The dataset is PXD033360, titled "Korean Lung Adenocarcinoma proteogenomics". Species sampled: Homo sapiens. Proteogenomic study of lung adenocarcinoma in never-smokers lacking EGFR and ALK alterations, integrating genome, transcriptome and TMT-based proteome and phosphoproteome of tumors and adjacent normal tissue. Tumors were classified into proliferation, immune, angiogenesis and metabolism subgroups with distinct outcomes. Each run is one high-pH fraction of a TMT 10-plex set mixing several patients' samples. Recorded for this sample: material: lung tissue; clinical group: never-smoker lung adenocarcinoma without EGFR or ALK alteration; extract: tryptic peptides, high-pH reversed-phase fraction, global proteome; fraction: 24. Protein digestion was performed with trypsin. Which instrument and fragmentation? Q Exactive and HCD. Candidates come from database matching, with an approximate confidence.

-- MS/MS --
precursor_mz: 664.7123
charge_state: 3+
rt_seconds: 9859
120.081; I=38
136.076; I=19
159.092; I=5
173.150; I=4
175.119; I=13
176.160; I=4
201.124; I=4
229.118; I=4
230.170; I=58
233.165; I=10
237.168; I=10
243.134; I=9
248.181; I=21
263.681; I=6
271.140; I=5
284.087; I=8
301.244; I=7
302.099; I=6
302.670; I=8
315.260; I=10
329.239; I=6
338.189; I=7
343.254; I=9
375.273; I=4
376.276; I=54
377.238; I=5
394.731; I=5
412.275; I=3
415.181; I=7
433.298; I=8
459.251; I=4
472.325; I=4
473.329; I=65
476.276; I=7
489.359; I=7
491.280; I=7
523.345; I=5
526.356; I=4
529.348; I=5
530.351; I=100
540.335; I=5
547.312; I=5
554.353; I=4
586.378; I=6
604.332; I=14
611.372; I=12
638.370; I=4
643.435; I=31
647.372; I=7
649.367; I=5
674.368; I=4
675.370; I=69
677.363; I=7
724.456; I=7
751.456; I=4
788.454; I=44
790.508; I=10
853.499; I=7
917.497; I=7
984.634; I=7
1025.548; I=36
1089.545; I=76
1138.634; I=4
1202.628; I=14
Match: [TMT6plex]-VM[Oxidation]AGALEGDIFIGPK[TMT6plex], leaning; or [TMT6plex]-VM[Oxidation]AGALEGDLFIGPK[TMT6plex], doubtful
Peak annotations (first sequence): 120.081 is imm(F), 201.124 is DI-CO internal, 229.118 is DI internal, 230.170 is tag ion, 237.168 is y2++, 243.134 is LE internal, 284.087 is EGD-H2O internal, 301.244 is a1, 302.099 is EGD internal, 329.239 is b1, 376.276 is y1, 412.275 is b2-CH4SO, 415.181 is LEGD internal, 473.329 is y2, 476.276 is b2, 530.351 is y3, 540.335 is b4-CH4SO, 547.312 is b3, 604.332 is b4, 611.372 is b5-CH4SO, 643.435 is y4, 647.372 is a5, 675.370 is b5, 724.456 is b6-CH4SO, 788.454 is b6, 790.508 is y5, 853.499 is b7-CH4SO, 917.497 is b7, 1025.548 is b9-CH4SO, 1089.545 is b9, 1138.634 is b10-CH4SO, 1202.628 is b10